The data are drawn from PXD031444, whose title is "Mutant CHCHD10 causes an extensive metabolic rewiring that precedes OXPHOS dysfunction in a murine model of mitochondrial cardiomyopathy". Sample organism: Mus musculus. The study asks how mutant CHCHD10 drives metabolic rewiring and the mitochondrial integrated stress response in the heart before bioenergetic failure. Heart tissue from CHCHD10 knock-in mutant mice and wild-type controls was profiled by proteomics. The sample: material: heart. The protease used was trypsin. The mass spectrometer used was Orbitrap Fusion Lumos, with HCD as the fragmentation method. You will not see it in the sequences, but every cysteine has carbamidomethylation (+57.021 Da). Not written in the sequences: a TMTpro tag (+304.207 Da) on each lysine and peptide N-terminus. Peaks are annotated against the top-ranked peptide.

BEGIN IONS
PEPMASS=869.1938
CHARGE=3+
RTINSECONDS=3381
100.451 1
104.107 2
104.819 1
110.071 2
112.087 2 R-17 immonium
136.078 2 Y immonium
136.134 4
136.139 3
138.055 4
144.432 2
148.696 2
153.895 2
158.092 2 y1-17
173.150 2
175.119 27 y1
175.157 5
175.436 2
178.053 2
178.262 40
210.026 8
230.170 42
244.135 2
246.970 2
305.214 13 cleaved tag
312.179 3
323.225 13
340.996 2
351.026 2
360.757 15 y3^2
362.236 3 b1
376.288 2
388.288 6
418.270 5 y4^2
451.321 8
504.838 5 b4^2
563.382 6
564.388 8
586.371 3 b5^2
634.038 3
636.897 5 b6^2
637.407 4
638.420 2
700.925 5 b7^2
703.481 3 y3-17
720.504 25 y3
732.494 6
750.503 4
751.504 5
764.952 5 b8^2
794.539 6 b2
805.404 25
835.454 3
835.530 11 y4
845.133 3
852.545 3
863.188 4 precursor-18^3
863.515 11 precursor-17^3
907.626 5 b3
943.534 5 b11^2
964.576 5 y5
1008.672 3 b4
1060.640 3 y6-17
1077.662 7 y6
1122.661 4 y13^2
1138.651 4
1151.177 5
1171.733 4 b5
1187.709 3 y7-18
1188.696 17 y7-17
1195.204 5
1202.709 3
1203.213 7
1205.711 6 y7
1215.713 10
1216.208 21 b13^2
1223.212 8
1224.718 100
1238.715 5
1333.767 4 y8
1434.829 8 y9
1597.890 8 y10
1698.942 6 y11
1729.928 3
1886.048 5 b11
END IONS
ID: GKLTYTQQLEDLKR
ID confidence: 90%
Modified residues: only the fixed ones
Mass error: +6.7 ppm
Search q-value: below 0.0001
Organism: Mus musculus
Measured neutral mass: 2604.560 Da
Order not fixed by the main ion series: L12-K13